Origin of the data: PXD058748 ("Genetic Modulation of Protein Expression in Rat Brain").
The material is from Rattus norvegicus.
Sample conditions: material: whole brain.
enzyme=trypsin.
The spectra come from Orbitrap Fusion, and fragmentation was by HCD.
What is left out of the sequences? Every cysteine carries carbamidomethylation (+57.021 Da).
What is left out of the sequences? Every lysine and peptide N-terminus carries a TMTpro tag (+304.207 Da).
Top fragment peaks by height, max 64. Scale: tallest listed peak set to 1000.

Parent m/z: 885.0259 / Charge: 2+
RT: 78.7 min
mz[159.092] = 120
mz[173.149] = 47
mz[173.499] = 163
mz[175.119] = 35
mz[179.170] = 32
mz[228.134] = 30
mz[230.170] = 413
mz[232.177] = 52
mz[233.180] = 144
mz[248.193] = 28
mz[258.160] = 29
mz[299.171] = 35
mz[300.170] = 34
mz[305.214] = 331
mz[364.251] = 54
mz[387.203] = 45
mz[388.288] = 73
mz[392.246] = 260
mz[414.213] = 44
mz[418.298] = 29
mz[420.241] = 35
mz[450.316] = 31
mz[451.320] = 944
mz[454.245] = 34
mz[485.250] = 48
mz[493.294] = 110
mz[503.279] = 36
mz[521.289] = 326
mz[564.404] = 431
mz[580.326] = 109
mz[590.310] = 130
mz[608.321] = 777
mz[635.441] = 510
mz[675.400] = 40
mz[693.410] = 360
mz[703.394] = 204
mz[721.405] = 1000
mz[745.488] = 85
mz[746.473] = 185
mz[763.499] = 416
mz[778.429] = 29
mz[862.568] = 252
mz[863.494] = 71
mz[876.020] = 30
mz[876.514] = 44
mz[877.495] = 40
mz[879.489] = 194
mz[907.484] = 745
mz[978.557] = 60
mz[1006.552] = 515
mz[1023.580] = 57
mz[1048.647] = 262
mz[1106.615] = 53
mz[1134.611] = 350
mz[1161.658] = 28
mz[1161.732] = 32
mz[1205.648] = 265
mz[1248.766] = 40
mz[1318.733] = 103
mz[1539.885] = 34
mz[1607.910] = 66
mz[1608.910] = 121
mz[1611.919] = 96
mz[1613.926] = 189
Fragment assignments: 159.092 [imm. W], 228.134 [VQ internal], 299.171 [VQA internal], 300.170 [IW internal], 305.214 [cleaved tag], 364.251 [a1], 387.203 [SIW internal], 392.246 [b1], 414.213 [WVQ internal], 451.320 [y1], 485.250 [WVQA internal], 493.294 [a2], 503.279 [b2-H2O], 521.289 [b2], 564.404 [y2], 580.326 [a3], 590.310 [b3-H2O], 608.321 [b3], 635.441 [y3], 693.410 [a4], 703.394 [b4-H2O], 721.405 [b4], 745.488 [y4-H2O], 746.473 [y4-NH3], 763.499 [y4], 862.568 [y5], 876.020 [parent-H2O 2+], 876.514 [parent-NH3 2+], 879.489 [a5], 907.484 [b5], 978.557 [a6], 1006.552 [b6], 1048.647 [y6], 1106.615 [a7], 1134.611 [b7], 1161.732 [y7], 1205.648 [b8], 1248.766 [y8], 1318.733 [b9]
Best hit: SESIWVQALK
Certainty: high, 99%
Mods: only the fixed ones; Matched intensity: 83%; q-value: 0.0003; Species: Rattus norvegicus; Observed mass: 1768.037 Da; Residues whose order the peaks leave open: none